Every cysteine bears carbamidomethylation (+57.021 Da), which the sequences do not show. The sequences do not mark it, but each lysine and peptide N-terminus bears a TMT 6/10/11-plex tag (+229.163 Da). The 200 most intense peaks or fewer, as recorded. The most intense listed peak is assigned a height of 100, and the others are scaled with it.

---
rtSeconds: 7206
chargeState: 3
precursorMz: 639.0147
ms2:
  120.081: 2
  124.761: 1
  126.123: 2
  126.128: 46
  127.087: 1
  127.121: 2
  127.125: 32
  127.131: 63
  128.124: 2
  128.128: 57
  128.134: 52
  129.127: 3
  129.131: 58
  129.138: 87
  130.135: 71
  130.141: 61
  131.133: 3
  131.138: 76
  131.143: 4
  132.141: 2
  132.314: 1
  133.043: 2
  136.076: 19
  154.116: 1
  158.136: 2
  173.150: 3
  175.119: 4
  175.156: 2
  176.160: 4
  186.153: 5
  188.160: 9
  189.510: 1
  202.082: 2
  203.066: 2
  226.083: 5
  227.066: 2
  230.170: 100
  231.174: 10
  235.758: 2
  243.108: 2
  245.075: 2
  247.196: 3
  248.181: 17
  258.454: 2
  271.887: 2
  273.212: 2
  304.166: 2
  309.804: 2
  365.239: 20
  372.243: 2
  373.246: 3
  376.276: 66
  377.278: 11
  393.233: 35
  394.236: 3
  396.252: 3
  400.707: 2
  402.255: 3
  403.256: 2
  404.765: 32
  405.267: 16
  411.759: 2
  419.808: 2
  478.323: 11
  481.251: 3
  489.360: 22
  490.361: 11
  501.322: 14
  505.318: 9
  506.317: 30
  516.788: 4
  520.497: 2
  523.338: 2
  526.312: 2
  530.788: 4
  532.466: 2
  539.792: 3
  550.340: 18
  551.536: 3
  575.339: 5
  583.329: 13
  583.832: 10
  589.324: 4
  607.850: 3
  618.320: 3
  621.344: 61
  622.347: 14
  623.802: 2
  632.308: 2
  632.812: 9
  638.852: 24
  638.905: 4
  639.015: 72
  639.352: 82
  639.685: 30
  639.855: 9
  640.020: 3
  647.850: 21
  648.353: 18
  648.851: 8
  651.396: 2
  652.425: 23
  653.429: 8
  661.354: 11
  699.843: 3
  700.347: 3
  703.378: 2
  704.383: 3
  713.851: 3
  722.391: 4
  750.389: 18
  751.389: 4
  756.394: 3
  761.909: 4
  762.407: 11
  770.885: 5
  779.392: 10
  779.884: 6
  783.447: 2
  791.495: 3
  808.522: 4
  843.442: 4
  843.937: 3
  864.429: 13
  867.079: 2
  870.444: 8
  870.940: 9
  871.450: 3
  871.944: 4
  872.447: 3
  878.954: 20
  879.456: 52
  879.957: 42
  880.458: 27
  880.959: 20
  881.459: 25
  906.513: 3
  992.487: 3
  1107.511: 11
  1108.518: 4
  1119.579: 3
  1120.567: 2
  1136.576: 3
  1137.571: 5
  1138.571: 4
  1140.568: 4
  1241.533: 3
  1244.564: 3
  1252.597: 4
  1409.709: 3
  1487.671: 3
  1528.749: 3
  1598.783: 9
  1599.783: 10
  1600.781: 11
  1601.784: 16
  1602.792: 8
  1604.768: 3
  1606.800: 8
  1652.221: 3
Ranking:
  YIDENQDRYIK (very high)
PTMs: only the fixed ones
Chemical formula: C80[13C]8H137N19[15N]2O26
Calculated monoisotopic mass: 1914.0253 Da
Cleavages seen: 10 of 10
Source protein: Cytosolic non-specific dipeptidase (CNDP2, Q96KP4)
Residues: 10-20
Protein's organism: Homo sapiens
Neutral mass: 1914.022 Da
Matched peaks:
reporter ion 126.123
reporter ion 126.128
reporter ion 127.121
reporter ion 127.125
reporter ion 127.131
reporter ion 128.124
reporter ion 128.128
reporter ion 128.134
reporter ion 129.127
reporter ion 129.131
reporter ion 129.138
reporter ion 130.135
reporter ion 130.141
reporter ion 131.133
reporter ion 131.138
reporter ion 131.143
reporter ion isotope 132.141
imm. Y 136.076
int. DE-H2O 227.066
whole tag 230.170
whole tag isotope 231.174
int. NQ 243.108
int. DE 245.075
a1 365.239
y1 376.276
y1 isotope 377.278
b1 393.233
b1 isotope 394.236
y4-NH3++ 396.252
y4++ 404.765
y4++ isotope 405.267
a2 478.323
y2 489.360
y2 isotope 490.361
b2 506.317
y6++ 526.312
y7++ 583.329
y7++ isotope 583.832
b3 621.344
b3 isotope 622.347
b8-NH3++ 623.802
b8++ 632.308
prec+++ 639.015
prec+++ isotope 639.352
prec+++ 2nd isotope 639.685
prec+++ 3rd isotope 640.020
y8++ 647.850
y8++ isotope 648.353
y8++ 2nd isotope 648.851
y3 652.425
y3 isotope 653.429
a4 722.391
b4 750.389
b4 isotope 751.389
y10++ 761.909
y4-NH3 791.495
y4 808.522
b5 864.429
b6 992.487
b7 1107.511
b7 isotope 1108.518
y9 1409.709

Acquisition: Organism(s): Homo sapiens. The sample: material: lung tissue; clinical group: never-smoker lung adenocarcinoma without EGFR or ALK alteration; extract: tryptic peptides, high-pH reversed-phase fraction, global proteome; fraction: 12. Proteolysis was carried out with trypsin. Instrument: Q Exactive, HCD.